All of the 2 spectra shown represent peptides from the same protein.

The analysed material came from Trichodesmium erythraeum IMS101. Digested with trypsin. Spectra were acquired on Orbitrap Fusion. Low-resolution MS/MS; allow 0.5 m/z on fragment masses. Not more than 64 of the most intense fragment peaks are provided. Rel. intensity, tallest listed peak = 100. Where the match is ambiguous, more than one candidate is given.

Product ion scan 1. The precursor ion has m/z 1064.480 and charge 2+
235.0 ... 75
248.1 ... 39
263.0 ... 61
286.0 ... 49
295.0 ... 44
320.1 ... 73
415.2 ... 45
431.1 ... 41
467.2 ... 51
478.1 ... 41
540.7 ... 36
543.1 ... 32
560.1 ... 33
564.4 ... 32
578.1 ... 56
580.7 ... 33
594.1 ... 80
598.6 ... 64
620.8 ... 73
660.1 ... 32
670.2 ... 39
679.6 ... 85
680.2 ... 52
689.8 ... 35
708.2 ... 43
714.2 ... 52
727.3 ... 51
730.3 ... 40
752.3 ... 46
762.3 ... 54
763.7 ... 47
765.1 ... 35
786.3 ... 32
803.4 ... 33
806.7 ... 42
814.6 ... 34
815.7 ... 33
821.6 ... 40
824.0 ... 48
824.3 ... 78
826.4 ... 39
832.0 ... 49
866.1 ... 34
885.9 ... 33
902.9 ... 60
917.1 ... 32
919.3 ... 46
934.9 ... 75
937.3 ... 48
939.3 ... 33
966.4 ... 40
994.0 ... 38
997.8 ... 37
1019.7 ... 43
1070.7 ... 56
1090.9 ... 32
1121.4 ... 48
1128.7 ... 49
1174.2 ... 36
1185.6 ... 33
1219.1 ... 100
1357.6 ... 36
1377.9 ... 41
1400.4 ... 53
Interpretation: VYGFFDGNQYLGSSDTETK (prob. 0.99)
Peak annotations:
mz,ion
248.1,y2
478.1,y4
680.2,y6
824.3,y8
937.3,y9
263.0,b2
320.1,b3
467.2,b4
786.3,b7
235.0,a2

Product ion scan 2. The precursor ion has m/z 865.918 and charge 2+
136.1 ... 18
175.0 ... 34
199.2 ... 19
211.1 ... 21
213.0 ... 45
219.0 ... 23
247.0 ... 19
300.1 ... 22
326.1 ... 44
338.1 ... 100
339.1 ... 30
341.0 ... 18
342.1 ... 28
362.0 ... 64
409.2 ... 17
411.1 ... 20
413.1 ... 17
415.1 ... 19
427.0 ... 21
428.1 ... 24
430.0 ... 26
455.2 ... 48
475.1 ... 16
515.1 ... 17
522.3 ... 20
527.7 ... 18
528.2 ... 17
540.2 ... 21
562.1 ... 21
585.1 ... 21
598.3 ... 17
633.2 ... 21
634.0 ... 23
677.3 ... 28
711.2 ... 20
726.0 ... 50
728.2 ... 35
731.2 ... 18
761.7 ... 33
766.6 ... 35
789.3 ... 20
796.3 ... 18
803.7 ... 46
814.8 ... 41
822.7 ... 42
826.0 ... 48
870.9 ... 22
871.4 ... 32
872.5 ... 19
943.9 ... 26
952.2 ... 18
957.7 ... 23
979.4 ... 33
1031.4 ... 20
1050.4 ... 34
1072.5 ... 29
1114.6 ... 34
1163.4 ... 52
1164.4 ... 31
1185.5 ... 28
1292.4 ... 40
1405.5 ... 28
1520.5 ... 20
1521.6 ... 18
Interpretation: LPDLELADFTYDYR (prob. 0.99)
Peak annotations:
mz,ion
175.0,y1
338.1,y2
979.4,y7
1050.4,y8
1163.4,y9
1292.4,y10
1405.5,y11
1520.5,y12
211.1,b2
326.1,b3
598.3,y4-H2O
540.2,a5
136.1,Imm-Y
1164.4,y9 M+1
1521.6,y12 M+1

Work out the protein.
Na-Ca exchanger/integrin-beta4 (Tery_0100, Q11A72).

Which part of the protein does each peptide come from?
VYGFFDGNQYLGSSDTETK (513-531), LPDLELADFTYDYR (548-561).

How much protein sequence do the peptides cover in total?
33 of 928 residues, which is 4%.